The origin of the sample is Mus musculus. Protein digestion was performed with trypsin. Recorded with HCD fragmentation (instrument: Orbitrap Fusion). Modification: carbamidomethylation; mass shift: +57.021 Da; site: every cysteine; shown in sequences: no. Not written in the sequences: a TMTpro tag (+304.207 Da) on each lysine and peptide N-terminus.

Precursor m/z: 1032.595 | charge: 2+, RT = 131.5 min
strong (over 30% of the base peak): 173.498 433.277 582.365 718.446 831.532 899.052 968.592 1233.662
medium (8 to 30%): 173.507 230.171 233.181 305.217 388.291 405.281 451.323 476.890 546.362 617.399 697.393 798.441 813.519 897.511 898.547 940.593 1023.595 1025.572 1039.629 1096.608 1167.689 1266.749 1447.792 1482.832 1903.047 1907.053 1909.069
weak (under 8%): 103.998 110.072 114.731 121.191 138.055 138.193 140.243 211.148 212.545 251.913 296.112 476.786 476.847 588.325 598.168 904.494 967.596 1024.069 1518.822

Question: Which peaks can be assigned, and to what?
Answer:
m/z 110.072: Imm-H
m/z 305.217: tag ion
m/z 405.281: a1
m/z 433.277: b1
m/z 451.323: y1
m/z 546.362: b2
m/z 582.365: y2
m/z 617.399: b3
m/z 697.393: y3
m/z 718.446: b4
m/z 798.441: y4
m/z 813.519: b5-H2O
m/z 831.532: b5
m/z 897.511: y5
m/z 940.593: a6
m/z 968.592: b6
m/z 1023.595: precursor-H2O 2+
m/z 1025.572: y6
m/z 1039.629: b7
m/z 1096.608: y7
m/z 1167.689: b8
m/z 1233.662: y8
m/z 1266.749: b9
m/z 1447.792: y10
m/z 1482.832: b11

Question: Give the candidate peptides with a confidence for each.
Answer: QIATLHAQVTDMK
Est. probability: 0.99